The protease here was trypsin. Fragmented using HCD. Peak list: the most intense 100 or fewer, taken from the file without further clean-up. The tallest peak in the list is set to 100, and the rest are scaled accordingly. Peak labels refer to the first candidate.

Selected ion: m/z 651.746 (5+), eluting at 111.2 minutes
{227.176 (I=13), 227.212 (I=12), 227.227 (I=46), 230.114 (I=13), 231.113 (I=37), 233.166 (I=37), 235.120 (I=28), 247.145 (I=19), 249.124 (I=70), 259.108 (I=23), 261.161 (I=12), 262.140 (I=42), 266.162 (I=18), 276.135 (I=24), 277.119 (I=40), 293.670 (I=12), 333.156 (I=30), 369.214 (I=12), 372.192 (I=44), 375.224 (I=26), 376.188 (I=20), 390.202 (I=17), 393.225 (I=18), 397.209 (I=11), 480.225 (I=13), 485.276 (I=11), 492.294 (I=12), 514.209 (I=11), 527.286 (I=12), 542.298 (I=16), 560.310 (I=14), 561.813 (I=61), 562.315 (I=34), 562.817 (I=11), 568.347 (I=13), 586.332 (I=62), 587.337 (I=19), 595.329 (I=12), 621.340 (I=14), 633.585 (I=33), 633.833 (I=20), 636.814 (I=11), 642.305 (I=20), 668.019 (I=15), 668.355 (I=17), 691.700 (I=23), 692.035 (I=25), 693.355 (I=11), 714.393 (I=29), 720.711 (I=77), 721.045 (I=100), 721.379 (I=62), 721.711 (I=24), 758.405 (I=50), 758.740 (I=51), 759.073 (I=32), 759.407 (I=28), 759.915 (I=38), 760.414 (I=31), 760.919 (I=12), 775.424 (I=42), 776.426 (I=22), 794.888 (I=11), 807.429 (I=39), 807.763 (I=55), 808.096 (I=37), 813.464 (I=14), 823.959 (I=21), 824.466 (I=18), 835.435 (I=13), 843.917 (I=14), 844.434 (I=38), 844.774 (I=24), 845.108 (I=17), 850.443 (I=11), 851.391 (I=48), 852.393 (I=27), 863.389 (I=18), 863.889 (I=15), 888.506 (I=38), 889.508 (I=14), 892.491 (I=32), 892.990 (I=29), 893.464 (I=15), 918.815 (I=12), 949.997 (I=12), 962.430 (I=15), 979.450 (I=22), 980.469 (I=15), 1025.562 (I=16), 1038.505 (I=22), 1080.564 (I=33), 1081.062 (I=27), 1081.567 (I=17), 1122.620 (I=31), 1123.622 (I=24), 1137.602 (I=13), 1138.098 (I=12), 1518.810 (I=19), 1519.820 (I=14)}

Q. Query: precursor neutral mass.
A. M = (m/z − 1.00728) × 5 = 3253.694 Da.

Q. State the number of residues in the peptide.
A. Number of residues: 29.

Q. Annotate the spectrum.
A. 227.18 = LL internal | 233.17 = FL-CO internal | 235.12 = PH internal | 249.12 = a2 | 259.11 = b2-H2O | 261.16 = FL internal | 262.14 = y2 | 266.16 = HK internal | 276.14 = FQ internal | 277.12 = b2 | 333.16 = GFQ internal | 372.19 = b3-H2O | 375.22 = y3 | 390.20 = b3 | 397.21 = PEGL internal | 480.23 = GFQF internal | 485.28 = b4-H2O | 542.30 = b5-H2O | 560.31 = b5 | 561.81 = y10 2+ | 562.32 = y10 2+ isotope | 562.82 = y10 2+ 2nd isotope | 595.33 = y16 3+ | 668.02 = y18 3+ | 668.36 = y18 3+ isotope | 691.70 = y19 3+ | 692.04 = y19 3+ isotope | 720.71 = y20 3+ | 721.05 = y20 3+ isotope | 721.38 = y20 3+ 2nd isotope | 721.71 = y20 3+ 3rd isotope | 758.41 = y21 3+ | 758.74 = y21 3+ isotope | 759.07 = y21 3+ 2nd isotope | 759.41 = y21 3+ 3rd isotope | 759.92 = y14 2+ | 760.41 = y14 2+ isotope | 760.92 = y14 2+ 2nd isotope | 775.42 = y7 | 776.43 = y7 isotope | 807.43 = y22 3+ | 807.76 = y22 3+ isotope | 808.10 = y22 3+ 2nd isotope | 823.96 = y15 2+ | 824.47 = y15 2+ isotope | 835.44 = b7 | 888.51 = y8 | 889.51 = y8 isotope | 892.49 = y16 2+ | 892.99 = y16 2+ isotope | 1025.56 = y9 | 1080.56 = y20 2+ | 1081.06 = y20 2+ isotope | 1081.57 = y20 2+ 2nd isotope | 1122.62 = y10 | 1123.62 = y10 isotope | 1518.81 = y14 | 1519.82 = y14 isotope

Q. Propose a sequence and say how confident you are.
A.
1. EFLLGFQFISASMHKPEGLPHISDVVLDK (confidence 0.99)
Probable second peptide in the scan: VFEVSLADLQNDEVAFR/3 at m/z 651.33, with 247.15 = b2 | 376.19 = b3 | 393.23 = y3 | 492.29 = y4 | 621.34 = y5